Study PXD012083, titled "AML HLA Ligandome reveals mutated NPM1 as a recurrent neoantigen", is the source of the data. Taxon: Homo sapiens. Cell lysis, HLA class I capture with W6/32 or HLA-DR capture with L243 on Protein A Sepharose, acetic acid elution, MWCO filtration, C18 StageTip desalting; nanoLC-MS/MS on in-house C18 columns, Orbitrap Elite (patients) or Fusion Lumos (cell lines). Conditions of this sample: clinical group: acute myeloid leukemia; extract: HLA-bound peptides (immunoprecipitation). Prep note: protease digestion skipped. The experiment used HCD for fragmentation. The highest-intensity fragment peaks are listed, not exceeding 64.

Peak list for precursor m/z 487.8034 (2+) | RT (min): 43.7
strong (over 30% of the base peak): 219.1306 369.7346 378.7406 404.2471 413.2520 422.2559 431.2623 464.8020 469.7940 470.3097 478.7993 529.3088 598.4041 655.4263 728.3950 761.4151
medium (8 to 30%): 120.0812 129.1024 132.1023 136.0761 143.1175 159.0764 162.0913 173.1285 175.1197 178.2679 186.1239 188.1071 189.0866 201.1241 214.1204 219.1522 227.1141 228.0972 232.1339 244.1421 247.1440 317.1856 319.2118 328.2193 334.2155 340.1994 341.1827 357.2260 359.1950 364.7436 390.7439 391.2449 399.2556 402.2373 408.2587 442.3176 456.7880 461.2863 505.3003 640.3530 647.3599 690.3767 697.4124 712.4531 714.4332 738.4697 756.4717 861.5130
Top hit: SRLLKGTSL (high)
Mods: none
Molecular formula: C42H79N13O13
Theoretical neutral mass: 973.5920 Da
Protein match: Lon protease homolog 2, peroxisomal (LONP2, Q86WA8)
Species: Homo sapiens
Stretches of unproven order: S1-R2
Matched peaks:
ion	m/z
y(1)	132.1023
y(2)	219.1306
y(5)	505.3003
b(2)	244.1421
b(3)	357.2260
b(4)	470.3097
b(5)	598.4041
b(6)	655.4263
b(6)++	328.2193
b(7)	756.4717
b(7)++	378.7406
b(8)++	422.2559
y(2)-H2O	201.1241
y(4)-H2O	359.1950
y(7)-NH3	714.4332
b(2)-NH3	227.1141
b(3)-NH3	340.1994
b(6)-H2O++	319.2118
b(7)-H2O	738.4697
b(7)-H2O++	369.7346
b(8)-H2O++	413.2520
a(4)	442.3176
prec-H2O++	478.7993
int(GT)	159.0764
int(KG)	186.1239
int(TS)	189.0866